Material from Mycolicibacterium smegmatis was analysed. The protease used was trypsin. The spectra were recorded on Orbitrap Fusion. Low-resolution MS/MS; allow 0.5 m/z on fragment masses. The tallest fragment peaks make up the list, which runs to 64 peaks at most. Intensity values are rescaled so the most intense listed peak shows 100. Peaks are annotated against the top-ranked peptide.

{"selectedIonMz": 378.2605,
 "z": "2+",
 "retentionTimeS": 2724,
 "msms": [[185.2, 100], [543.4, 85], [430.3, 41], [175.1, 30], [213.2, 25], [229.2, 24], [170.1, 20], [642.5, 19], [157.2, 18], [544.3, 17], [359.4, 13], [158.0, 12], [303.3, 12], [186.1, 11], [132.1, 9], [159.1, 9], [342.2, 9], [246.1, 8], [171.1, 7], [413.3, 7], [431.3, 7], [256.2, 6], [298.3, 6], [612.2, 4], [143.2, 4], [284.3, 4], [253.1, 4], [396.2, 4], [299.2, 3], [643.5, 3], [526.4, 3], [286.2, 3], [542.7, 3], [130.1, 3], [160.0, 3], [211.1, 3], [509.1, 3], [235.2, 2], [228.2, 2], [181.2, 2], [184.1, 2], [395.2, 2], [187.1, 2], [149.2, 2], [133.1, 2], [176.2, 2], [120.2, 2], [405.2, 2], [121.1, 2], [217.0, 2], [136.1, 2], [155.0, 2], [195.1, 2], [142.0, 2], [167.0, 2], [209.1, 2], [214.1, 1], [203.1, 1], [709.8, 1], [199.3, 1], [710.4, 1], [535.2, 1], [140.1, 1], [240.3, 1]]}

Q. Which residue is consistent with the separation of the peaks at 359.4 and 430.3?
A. A residue mass of 71.0, that of alanine (A), matches the observed gap of 70.9.

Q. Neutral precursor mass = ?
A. 754.506 Da, calculated as (m/z − 1.00728) × 2.

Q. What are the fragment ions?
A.
* 175.1 = y1 +R
* 246.1 = y2 +A
* 359.4 = y3 +L
* 430.3 = y4 +A
* 543.4 = y5 +I
* 642.5 = y6 +V
* 213.2 = b2 +IV
* 157.2 = y1-18
* 228.2 = y2-18
* 229.2 = y2-17
* 342.2 = y3-17
* 413.3 = y4-17
* 526.4 = y5-17
* 185.2 = a2
* 298.3 = a3
* 431.3 = y4+i
* 544.3 = y5+i
* 643.5 = y6+i

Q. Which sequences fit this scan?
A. IVIALAR
P(correct): 98%

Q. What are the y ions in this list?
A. y1, y2, y3, y4, y5 and y6.

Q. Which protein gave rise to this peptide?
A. Aminopeptidase N (MSMEI_4573, I7FI17), residues 697 to 703; the same sequence is also encoded elsewhere (other genes: 1).

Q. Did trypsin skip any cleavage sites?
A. Zero missed sites.

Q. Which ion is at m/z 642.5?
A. The ion observed at m/z 642.5 is y6. It represents the last 6 residues (VIALAR), charge 1+.